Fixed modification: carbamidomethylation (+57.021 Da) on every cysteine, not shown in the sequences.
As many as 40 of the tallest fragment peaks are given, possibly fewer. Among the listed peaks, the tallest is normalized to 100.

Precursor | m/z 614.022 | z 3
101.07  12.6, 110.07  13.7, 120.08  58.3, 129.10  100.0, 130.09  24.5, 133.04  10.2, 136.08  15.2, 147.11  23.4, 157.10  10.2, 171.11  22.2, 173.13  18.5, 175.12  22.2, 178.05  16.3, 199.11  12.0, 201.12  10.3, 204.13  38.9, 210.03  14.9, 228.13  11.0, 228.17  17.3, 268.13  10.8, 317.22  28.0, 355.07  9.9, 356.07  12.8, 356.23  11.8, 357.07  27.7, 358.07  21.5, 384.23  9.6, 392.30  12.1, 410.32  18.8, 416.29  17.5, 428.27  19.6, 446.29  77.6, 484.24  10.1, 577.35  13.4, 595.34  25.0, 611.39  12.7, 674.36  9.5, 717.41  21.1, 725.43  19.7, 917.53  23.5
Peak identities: immonium Q (101.07); y1-H2O (129.10); y1-NH3 (130.09); y1 (147.11); y2 (204.13); b2 (228.17); y3 (317.22); b3 (356.23); QVGV internal (384.23); y4 (416.29); b6 (611.39); y7 (717.41); b7 (725.43); y9 (917.53)
Top hit: VKQVGVNPTSIDSVVIGK
Confidence: near certain, 99%
Modifications: none
Explained intensity: 42%
Bond coverage: 10 of 17
From protein: Aprataxin (APTX, Q7Z2E3)
Taxon: Homo sapiens

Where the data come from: Taxon: Homo sapiens. The sample: material: colon tissue; method: LC-MS/MS, Q Exactive HF. The peptides result from digestion with trypsin. Fragmentation method: HCD.